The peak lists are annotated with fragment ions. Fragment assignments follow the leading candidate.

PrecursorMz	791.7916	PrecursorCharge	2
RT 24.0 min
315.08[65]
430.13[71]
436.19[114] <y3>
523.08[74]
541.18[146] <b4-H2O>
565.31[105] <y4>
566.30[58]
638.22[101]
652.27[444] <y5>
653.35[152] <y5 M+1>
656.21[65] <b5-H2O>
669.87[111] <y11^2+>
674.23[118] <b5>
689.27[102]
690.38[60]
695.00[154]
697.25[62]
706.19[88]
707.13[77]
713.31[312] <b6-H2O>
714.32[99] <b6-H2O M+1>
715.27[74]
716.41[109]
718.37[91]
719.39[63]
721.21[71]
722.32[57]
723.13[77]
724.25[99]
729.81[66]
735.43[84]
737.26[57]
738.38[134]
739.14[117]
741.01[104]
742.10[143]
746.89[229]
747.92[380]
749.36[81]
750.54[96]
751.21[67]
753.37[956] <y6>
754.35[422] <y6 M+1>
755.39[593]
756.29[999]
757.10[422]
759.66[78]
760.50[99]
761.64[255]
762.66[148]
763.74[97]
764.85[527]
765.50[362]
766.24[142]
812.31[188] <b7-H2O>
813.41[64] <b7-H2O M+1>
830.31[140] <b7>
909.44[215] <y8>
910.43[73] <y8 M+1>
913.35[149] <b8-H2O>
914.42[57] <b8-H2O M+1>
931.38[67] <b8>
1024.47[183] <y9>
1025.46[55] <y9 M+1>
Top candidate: EDAY[Phospho]DGVTSENM[Oxidation]R
Match confidence: 0.99
Runners-up: -
Mods: phosphorylation on Y4 and oxidation on M12; Elemental formula: C59H92N17O30PS; Error: +2.0 ppm; Bonds covered: 7 of 12; Protein's organism: Homo sapiens; Neutral mass: 1581.569 Da; Stretches of unproven order: E1-D2, A3-Y4, G6-V7, N11-R13

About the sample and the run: The sample analysed here came from Homo sapiens. Sample details: strain: HEK293 SHP2 knockout; material: cells; genotype: SHP2 C459S/D425A substrate-trapping mutant; treatment: EGF; extract: global, PT66 phosphotyrosine antibody and PolyMAC enrichment. Proteins were cut into peptides with trypsin. These are CID spectra acquired on LTQ Orbitrap Velos. Fragments were measured at unit resolution, so match them within 0.5 m/z.